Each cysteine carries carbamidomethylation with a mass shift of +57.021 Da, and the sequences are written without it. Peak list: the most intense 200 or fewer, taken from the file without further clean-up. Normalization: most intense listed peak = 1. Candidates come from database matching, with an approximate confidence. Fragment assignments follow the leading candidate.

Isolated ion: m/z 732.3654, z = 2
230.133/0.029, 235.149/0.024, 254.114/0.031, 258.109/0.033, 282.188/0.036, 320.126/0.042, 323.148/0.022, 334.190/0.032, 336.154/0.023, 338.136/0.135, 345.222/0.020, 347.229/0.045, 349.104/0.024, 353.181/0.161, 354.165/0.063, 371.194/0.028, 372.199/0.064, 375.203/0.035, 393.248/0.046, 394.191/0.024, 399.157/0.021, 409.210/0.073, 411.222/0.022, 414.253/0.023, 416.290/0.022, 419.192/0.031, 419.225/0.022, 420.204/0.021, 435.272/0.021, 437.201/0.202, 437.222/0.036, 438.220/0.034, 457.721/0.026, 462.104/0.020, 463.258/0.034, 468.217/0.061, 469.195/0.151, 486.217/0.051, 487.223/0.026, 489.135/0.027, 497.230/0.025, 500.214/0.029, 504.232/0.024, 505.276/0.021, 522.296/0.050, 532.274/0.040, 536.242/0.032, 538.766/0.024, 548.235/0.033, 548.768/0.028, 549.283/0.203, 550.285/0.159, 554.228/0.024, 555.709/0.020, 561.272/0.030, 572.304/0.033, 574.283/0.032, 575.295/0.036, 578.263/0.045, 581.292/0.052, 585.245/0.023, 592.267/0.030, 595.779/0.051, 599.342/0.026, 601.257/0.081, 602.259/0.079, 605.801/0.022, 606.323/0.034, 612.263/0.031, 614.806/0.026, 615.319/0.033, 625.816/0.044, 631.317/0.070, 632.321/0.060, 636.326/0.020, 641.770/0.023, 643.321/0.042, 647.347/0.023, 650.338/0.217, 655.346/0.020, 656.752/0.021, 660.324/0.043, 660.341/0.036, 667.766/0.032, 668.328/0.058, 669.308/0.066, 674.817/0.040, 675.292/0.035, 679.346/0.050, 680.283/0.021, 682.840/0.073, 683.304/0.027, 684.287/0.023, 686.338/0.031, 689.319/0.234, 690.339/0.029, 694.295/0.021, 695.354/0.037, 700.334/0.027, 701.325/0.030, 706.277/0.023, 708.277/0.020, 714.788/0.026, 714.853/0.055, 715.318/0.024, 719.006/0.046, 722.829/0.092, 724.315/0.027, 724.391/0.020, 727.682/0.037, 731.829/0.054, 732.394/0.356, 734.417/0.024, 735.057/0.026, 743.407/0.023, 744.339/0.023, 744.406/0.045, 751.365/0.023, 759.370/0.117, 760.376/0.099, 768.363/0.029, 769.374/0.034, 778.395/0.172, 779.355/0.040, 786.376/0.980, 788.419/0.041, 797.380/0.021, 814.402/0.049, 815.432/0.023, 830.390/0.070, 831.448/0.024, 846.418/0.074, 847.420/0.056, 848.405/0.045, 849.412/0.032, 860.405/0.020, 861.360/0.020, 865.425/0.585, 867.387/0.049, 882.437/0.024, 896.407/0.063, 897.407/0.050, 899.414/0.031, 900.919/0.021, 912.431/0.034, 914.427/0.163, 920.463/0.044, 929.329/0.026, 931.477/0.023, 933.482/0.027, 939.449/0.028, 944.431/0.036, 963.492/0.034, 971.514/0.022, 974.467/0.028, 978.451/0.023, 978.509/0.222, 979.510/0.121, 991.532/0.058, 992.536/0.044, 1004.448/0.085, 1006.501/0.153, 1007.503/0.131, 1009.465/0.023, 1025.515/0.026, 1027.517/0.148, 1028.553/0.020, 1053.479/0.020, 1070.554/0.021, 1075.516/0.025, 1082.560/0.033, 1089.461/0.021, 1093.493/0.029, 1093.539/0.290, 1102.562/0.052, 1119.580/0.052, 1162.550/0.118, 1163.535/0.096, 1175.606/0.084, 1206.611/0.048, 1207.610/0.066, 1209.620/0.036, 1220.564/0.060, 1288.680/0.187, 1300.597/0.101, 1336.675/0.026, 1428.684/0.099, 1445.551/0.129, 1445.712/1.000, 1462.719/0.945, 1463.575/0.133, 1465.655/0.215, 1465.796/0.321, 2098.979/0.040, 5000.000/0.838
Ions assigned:
b2	258.109
y3	347.229
b3-18	353.181
b3-17	354.165
b3	371.194
b4-18	468.217
b4-17	469.195
b4	486.217
b4 iso1	487.223
y10-17^2+	538.766
y5	549.283
b5-18	581.292
y6	650.338
y12^2+	668.328
b6-17	669.308
b6	686.338
y7	778.395
b7-17	797.380
b7	814.402
y8-17	848.405
y8-17 iso1	849.412
y8	865.425
y9	978.509
y9 iso1	979.510
y10-18	1075.516
y10	1093.539
y11	1206.611
y11 iso1	1207.610
b12-17	1300.597
Putative peptide: QEIDLSQTSDTVK
Confidence: secure
Modifications: none | Elemental formula: C60H102N16O26 | Error: +0.8 ppm | Matched intensity: 20% | Residues the ladder does not order: S9-D10, T11-K13

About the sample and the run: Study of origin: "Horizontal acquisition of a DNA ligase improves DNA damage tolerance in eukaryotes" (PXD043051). The origin of the sample is Adineta vaga. Sample conditions: material: whole animal soluble protein extract. For digestion, trypsin was used. Acquisition was done on timsTOF Pro.